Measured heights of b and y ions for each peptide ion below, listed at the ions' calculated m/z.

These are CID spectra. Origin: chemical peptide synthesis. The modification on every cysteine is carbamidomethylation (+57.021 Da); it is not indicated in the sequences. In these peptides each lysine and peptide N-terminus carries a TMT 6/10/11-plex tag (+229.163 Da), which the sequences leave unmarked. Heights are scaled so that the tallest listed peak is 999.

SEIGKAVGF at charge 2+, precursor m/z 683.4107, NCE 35
317.202 → 70 (b1);
446.245 → 280 (b2);
487.308 → 310 (b5²⁺);
522.826 → 789 (b6²⁺);
559.329 → 140 (b3);
572.361 → 999 (b7²⁺);
600.871 → 430 (b8²⁺);
616.350 → 40 (b4);
750.471 → 40 (y5);
807.493 → 260 (y6);
920.577 → 270 (y7);
973.608 → 20 (b5);
1044.645 → 20 (b6);
1049.619 → 110 (y8)

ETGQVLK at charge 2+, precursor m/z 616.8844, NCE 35
359.213 → 608 (b1);
376.276 → 999 (y1);
387.258 → 31 (y5²⁺);
437.782 → 31 (y6²⁺);
460.260 → 330 (b2);
489.360 → 824 (y2);
517.282 → 247 (b3);
588.428 → 669 (y3);
645.341 → 618 (b4);
716.487 → 278 (y4);
744.409 → 679 (b5);
773.508 → 494 (y5);
857.493 → 669 (b6);
874.556 → 886 (y6)

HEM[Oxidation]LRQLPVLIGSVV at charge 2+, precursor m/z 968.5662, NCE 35
367.229 → 50 (b1);
496.272 → 100 (b2);
577.321 → 50 (b7²⁺);
625.847 → 200 (b8²⁺);
643.307 → 250 (b3);
675.382 → 300 (b9²⁺);
731.924 → 849 (b10²⁺);
756.391 → 799 (b4);
783.497 → 150 (y8);
785.455 → 350 (y14²⁺);
788.466 → 999 (b11²⁺);
816.977 → 250 (b12²⁺);
860.492 → 450 (b13²⁺);
896.582 → 100 (y9);
910.027 → 749 (b14²⁺);
912.492 → 100 (b5);
1153.635 → 300 (b7);
1180.741 → 50 (y11);
1349.756 → 100 (b9);
1440.861 → 50 (y13);
1462.840 → 50 (b10)

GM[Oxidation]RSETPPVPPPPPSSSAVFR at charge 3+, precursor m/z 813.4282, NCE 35
425.725 → 80 (y8²⁺);
454.229 → 20 (b6²⁺);
474.251 → 460 (y9²⁺);
502.755 → 20 (b7²⁺);
522.777 → 919 (y10²⁺);
551.282 → 60 (b8²⁺);
571.304 → 500 (y11²⁺);
579.325 → 20 (y5);
600.816 → 440 (b9²⁺);
619.830 → 999 (y12²⁺);
649.342 → 240 (b10²⁺);
666.357 → 60 (y6);
697.869 → 120 (b11²⁺);
746.395 → 40 (b12²⁺);
753.389 → 40 (y7);
766.417 → 120 (y15²⁺);
794.921 → 60 (b13²⁺);
850.442 → 180 (y8);
907.451 → 60 (b6);
930.480 → 20 (b16²⁺);
947.495 → 200 (y9);
1044.547 → 380 (y10);
1141.600 → 340 (y11);
1200.624 → 979 (b9);
1238.653 → 260 (y12)

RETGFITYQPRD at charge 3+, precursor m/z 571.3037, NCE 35
193.639 → 18 (b1²⁺);
258.161 → 71 (b2²⁺);
290.146 → 18 (y2);
308.684 → 36 (b3²⁺);
337.195 → 71 (b4²⁺);
386.271 → 18 (b1);
387.199 → 268 (y3);
410.729 → 339 (b5²⁺);
446.730 → 36 (y7²⁺);
467.271 → 357 (b6²⁺);
515.314 → 357 (b2);
517.795 → 339 (b7²⁺);
520.264 → 36 (y8²⁺);
599.327 → 250 (b8²⁺);
663.820 → 963 (y11²⁺);
673.383 → 36 (b4);
678.321 → 410 (y5);
711.883 → 36 (b10²⁺);
779.368 → 999 (y6);
820.451 → 178 (b5);
892.452 → 125 (y7);
933.536 → 71 (b6);
1034.583 → 36 (b7);
1039.521 → 18 (y8);
1096.542 → 18 (y9);
1197.646 → 54 (b8)

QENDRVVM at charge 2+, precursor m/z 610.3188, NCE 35
249.127 → 55 (y2);
358.229 → 178 (b1);
436.725 → 958 (b5²⁺);
486.259 → 452 (b6²⁺);
487.271 → 438 (b2);
504.296 → 944 (y4);
535.793 → 684 (b7²⁺);
619.323 → 41 (y5);
716.341 → 999 (b4);
733.366 → 274 (y6);
862.409 → 164 (y7);
872.442 → 14 (b5);
971.511 → 27 (b6)